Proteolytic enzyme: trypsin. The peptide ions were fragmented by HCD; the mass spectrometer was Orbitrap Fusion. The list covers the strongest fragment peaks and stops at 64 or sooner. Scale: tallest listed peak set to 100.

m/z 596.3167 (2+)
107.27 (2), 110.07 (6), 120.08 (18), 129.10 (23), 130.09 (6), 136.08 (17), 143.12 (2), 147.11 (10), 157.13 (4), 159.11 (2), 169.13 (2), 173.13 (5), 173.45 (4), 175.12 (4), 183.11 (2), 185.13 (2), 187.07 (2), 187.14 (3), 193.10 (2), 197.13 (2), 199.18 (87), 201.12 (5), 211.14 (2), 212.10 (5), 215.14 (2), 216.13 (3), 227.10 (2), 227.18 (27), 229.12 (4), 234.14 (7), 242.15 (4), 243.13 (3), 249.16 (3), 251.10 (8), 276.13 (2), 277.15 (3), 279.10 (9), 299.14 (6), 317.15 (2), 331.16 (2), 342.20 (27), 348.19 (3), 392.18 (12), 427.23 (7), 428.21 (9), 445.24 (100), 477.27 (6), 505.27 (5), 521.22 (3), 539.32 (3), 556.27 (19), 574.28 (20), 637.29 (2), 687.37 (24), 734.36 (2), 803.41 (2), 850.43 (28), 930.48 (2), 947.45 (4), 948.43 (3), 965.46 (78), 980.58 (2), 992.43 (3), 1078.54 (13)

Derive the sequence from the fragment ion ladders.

Precursor record: m/z 596.3167 | charge 2+ | neutral mass 1190.619 Da.

y ladder, starting at 19.018 for water plus a proton, read from the C-terminus:
y1 147.11: +128.09 = K
y2 234.14: +87.03 = S
y3 348.19: +114.05 = N
y4 445.24: +97.05 = P
y5 574.28: +129.04 = E
y6 687.37: +113.09 = L/I
y7 850.43: +163.06 = Y
y8 965.46: +115.03 = D
y9 1078.54: +113.08 = L/I
From the last y ion up to MH+: 113.09 = L/I

b series, reading in from the N-terminus, initial value a proton (1.007):
b2 227.18: +226.17 = possibly L/I + L/I
b3 342.20: +115.02 = D
b4 505.27: +163.07 = Y

The matching peptide is LLDYLEPNSK; 1190.618 Da is its calculated mass. The mass differences alone cannot distinguish L from I.

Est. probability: 0.99
Identified fragments: 129.10 (y1-H2O) | 130.09 (y1-NH3) | 136.08 (imm. Y) | 147.11 (y1) | 199.18 (a2) | 201.12 (int(LD-CO)) | 212.10 (int(PN)) | 215.14 (int(LE-CO)) | 216.13 (y2-H2O) | 227.10 (int(EP)) | 227.18 (b2) | 229.12 (int(LD)) | 234.14 (y2) | 243.13 (int(LE)) | 249.16 (int(YL-CO)) | 251.10 (int(DY-CO)) | 277.15 (int(YL)) | 279.10 (int(DY)) | 299.14 (int(PNS)) | 331.16 (y3-NH3) | 342.20 (b3) | 348.19 (y3) | 392.18 (int(LDY)) | 427.23 (y4-H2O) | 428.21 (y4-NH3) | 445.24 (y4) | 477.27 (a4) | 505.27 (b4) | 521.22 (int(DYLE)) | 556.27 (y5-H2O) | 574.28 (y5) | 687.37 (y6) | 850.43 (y7) | 947.45 (y8-H2O) | 948.43 (y8-NH3) | 965.46 (y8) | 1078.54 (y9)